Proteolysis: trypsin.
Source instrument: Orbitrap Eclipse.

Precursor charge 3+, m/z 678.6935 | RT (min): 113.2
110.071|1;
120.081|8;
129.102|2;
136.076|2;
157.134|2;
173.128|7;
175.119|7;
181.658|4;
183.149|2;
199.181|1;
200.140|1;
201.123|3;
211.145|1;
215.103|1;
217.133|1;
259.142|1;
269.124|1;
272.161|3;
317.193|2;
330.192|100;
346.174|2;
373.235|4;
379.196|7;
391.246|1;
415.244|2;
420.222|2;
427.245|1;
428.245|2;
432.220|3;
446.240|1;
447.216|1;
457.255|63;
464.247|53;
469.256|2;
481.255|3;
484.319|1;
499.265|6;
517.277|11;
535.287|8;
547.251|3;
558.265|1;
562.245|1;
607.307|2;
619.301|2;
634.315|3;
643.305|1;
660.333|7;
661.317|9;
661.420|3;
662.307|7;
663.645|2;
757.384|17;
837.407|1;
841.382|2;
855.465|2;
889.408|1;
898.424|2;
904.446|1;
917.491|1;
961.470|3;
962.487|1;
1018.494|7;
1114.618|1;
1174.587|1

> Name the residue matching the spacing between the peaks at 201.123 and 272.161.
The gap comes to 71.038. The residue that fits is alanine (A), residue mass 71.037.

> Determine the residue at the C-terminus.
Arginine (R)

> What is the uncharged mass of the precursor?
It comes to 2033.059 Da, via (m/z − 1.00728) × 3.

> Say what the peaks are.
y1 +R at 175.119 | y3 +AA at 317.193 | y4 +D at 432.220 | y5 +D at 547.251 | y6 +L at 660.333 | y7 +P at 757.384 | y7++ at 379.196 | y8 +F at 904.446 | y9 +G at 961.470 | y10 +G at 1018.494 | y12 +GV at 1174.587 | b2 +SL at 201.123 | b3 +A at 272.161 | b5 +LV at 484.319 | y6-NH3 at 643.305 | a2 at 173.128 | immonium F at 120.081

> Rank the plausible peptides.
#1 SLALVAFGTGVGGFPLDDAAR | very strong, 99%

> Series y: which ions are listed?
y1, y3, y4, y5, y6, y7, y8, y9, y10 and y12.